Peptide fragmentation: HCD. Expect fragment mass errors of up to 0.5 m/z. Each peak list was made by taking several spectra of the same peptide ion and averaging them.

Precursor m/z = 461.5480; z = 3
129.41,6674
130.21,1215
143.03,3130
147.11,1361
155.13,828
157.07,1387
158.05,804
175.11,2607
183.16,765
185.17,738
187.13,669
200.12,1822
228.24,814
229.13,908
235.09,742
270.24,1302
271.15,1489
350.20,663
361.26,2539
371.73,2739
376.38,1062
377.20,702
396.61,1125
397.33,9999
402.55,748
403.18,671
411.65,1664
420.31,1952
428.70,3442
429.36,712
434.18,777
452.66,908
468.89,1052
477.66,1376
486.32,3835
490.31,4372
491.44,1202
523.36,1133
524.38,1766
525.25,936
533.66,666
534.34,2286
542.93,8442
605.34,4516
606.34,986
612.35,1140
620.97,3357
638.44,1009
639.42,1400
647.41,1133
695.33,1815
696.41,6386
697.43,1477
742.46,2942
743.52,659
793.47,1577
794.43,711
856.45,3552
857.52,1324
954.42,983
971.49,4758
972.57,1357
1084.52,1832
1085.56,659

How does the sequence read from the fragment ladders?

Precursor (3+) at m/z 461.5480: neutral mass 1381.622 Da.

Take water plus a proton (19.018) as the start and read the y series from the C-terminus:
y1 175.11: +156.09 = R
y? 361.26: +186.15 = perhaps W, or A + D, or E + G, or S + V (order unknown)
y? 490.31: +129.05 = E
y? 605.34: +115.03 = D
y? 742.46: +137.12 = H
y? 856.45: +113.99 = N
y? 971.49: +115.04 = D
y? 1084.52: +113.03 = L/I
Intact peptide (MH+) less the final y ion: 298.11 = an unassigned stretch

b series from the N-terminal end, starting value H+ (1.007):
b2 143.03: +142.02 = tentatively A + A
b3 200.12: +57.09 = G

Given the precursor mass, the b ion at 200.12 and the y ion at 1084.52 break bonds that are 99.00 apart: V

From these steps alone: [142.02]GVLDNHDE[186.15]R. Each L may be isoleucine.

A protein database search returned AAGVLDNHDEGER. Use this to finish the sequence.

142.02 = AA (calculated 142.074)
186.15 = GE (calculated 186.064)
Its calculated mass is 1381.622 Da, and the precursor gives 1381.622.

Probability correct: 99%
Matched peaks:
y9^2 542.93
y8 971.49
y5 605.34
y4 490.31
y8^2 486.32
y7 856.45
y7^2 428.70
y11^2 620.97
b2 143.03
y6 742.46
y6^2 371.73
y1 175.11
y3 361.26
y9 1084.52
b3 200.12
y8 M+1 972.57
y7 M+1 857.52
y4 M+1 491.44
y12-18^2 647.41
y5 M+1 606.34
y8-17 954.42
b3-17 183.16
y9 M+1 1085.56
y6 M+1 743.52